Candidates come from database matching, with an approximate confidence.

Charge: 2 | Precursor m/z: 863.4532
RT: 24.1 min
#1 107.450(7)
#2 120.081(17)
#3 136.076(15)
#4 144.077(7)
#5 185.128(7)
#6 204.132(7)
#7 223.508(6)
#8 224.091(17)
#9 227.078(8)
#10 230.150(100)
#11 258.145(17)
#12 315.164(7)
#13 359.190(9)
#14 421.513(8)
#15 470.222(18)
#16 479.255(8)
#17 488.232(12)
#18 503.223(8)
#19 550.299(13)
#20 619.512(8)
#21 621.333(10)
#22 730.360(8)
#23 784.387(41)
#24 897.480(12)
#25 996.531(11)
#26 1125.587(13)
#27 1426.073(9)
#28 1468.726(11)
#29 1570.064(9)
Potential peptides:
1) [Carbamidomethyl]-SITELEVLYAAFQGK (medium, 70%)
Measured neutral mass: 1724.892 Da
Peak annotations:
120.08,imm(F)
136.08,imm(Y)
204.13,y2
230.15,a2
258.15,b2
315.16,y3-NH3
359.19,b3
470.22,b4-H2O
479.26,y4
488.23,b4
550.30,y5
621.33,y6
730.36,b6
784.39,y7
897.48,y8
996.53,y9
1125.59,y10

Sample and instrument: Species listed for the study: Dictyostelium discoideum and Salmonella enterica subsp. enterica serovar Typhimurium str. 14028S. Sample conditions: fraction: gel slice 2. The digest was prepared with trypsin. Spectra were recorded on Q Exactive using HCD fragmentation.